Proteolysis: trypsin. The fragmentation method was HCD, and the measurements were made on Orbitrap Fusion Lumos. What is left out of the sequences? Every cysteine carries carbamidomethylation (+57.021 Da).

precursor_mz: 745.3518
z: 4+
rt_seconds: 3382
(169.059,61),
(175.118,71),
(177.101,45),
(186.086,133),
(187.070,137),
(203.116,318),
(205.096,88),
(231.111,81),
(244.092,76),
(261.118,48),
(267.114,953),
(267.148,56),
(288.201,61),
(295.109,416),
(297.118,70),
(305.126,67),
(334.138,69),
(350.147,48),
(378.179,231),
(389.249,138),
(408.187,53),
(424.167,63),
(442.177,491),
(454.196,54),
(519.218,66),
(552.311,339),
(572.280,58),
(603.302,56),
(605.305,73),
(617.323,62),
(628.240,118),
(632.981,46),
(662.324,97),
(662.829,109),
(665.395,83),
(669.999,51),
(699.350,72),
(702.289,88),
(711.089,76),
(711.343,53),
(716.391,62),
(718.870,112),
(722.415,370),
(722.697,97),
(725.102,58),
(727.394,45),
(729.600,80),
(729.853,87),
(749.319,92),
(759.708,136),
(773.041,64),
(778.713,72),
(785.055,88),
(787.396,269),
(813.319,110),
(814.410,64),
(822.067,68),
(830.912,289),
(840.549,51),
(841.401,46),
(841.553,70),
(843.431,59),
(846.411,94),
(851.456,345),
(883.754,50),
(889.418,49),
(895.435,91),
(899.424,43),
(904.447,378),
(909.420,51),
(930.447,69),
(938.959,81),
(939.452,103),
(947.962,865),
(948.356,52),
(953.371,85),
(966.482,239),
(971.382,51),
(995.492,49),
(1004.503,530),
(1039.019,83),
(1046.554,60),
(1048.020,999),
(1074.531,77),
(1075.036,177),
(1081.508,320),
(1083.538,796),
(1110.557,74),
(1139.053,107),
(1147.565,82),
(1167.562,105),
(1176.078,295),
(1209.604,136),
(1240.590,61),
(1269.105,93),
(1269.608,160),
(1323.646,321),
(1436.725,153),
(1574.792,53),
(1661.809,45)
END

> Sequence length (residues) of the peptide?
It has 26 residues.

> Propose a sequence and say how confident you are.
  M[+15.9949]FFGEGQASLSFSHLNKDDEGLYTLR (confidence 99%)

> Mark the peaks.
int. GE-H2O (169.059); y1 (175.118); int. FG-CO (177.101); int. GQ (186.086); int. GE (187.070); int. FG (205.096); b2-CH4SO (231.111); int. GEG (244.092); a2 (267.114); y2 (288.201); b2 (295.109); int. FGE (334.138); b3-CH4SO (378.179); y3 (389.249); b3-H2O (424.167); b3 (442.177); y4 (552.311); y15+++ (603.302); y10++ (605.305); b5 (628.240); y11++ (662.324); y11++ isotope (662.829); y5 (665.395); y17+++ (669.999); y12++ (718.870); y6 (722.415); y19+++ (722.697); b7-CH4SO (749.319); y13++ (787.396); b7 (813.319); y14++ (830.912); y23+++ (846.411); y7 (851.456); y24+++ (895.435); y15++ (904.447); y16-H2O++ (938.959); y16-NH3++ (939.452); y16++ (947.962); b9-H2O (953.371); y8 (966.482); b9 (971.382); y17-H2O++ (995.492); y17++ (1004.503); y18-H2O++ (1039.019); y18++ (1048.020); y19-H2O++ (1074.531); y19-H2O++ isotope (1075.036); y9 (1081.508); y19++ (1083.538); y20-NH3++ (1139.053); y20++ (1147.565); y21-NH3++ (1167.562); y21++ (1176.078); y10 (1209.604); y22++ (1240.590); y23++ (1269.105); y23++ isotope (1269.608); y11 (1323.646); y12 (1436.725)

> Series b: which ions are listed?
b2, b3, b5, b7 and b9.

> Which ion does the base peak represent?
At m/z 1048.020: y18++, corresponding to the last 18 residues (SLSFSHLNKDDEGLYTLR), charge 2+.

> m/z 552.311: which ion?
The ion at m/z 552.311 is y4, corresponding to the last 4 residues (YTLR), charge 1+.

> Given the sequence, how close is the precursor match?
The theoretical m/z is 745.3552, which gives an error of -4.5 ppm.